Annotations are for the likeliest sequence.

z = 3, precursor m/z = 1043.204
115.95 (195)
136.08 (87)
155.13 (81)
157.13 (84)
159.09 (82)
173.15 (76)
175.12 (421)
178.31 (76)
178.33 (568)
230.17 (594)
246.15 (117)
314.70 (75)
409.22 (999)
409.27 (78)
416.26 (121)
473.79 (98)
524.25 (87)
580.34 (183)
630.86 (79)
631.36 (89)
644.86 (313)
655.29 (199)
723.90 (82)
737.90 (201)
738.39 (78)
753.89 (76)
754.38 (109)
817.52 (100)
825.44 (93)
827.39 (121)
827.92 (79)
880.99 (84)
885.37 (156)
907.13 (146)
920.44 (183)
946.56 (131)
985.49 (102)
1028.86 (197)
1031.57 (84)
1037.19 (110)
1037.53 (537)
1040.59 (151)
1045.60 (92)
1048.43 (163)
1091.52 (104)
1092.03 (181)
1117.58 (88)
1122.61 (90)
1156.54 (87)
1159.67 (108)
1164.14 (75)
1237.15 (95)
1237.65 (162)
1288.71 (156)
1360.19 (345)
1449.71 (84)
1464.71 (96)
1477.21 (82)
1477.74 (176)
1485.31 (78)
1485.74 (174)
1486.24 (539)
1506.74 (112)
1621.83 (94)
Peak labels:
| m/z | ion |
|---|---|
| 175.12 | y1 +R |
| 246.15 | y2 +A |
| 409.22 | y3 +Y |
| 524.25 | y4 +D |
| 655.29 | y5 +M |
| 885.37 | y7 +TE |
| 1048.43 | y8 +Y |
| 1506.74 | y10 +TK[TMT6plex] |
| 753.89 | y10(2+) |
| 920.44 | y12(2+) +WF |
| 1091.52 | y15(2+) +VNE |
| 817.52 | b3 +[TMT6plex]-TK[TMT6plex]E |
| 946.56 | b4 +E |
| 473.79 | b4(2+) |
| 1159.67 | b6 +VN |
| 580.34 | b6(2+) |
| 1288.71 | b7 +E |
| 644.86 | b7(2+) |
| 737.90 | b8(2+) +W |
| 1040.59 | b11(2+) +FTK[TMT6plex] |
| 1237.15 | b14(2+) +YTE |
| 1360.19 | b16(2+) +MD |
| 1031.57 | b11-H2O(2+) |
| 1164.14 | b13-NH3(2+) |
| 1037.19 | p-H2O(3+) |
| 1037.53 | p-NH3(3+) |
| 136.08 | Imm-Y |
| 159.09 | Imm-W |
| 230.17 | intact tag |
| 1092.03 | y15(2+) M+1 |
| 1237.65 | b14(2+) M+1 |
Proposed peptide: [TMT6plex]-TK[TMT6plex]EEVNEWFTK[TMT6plex]YTEMDYAR
Est. probability: 99%
Next best: none found
Bond coverage: 13 of 18
Protein's organism: Homo sapiens
Precursor neutral mass: 3126.590 Da
Residues whose order the peaks leave open: T1-E3, V5-N6, T10-K11, T13-E14

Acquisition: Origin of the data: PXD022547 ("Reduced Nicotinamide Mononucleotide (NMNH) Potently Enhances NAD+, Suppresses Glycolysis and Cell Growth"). Taxonomy: Homo sapiens. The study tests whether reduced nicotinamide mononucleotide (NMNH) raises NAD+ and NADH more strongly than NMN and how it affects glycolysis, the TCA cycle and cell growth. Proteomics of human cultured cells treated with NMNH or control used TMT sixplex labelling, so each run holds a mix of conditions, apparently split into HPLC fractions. The proteins underwent trypsin digestion. These are HCD spectra acquired on Orbitrap Fusion Lumos.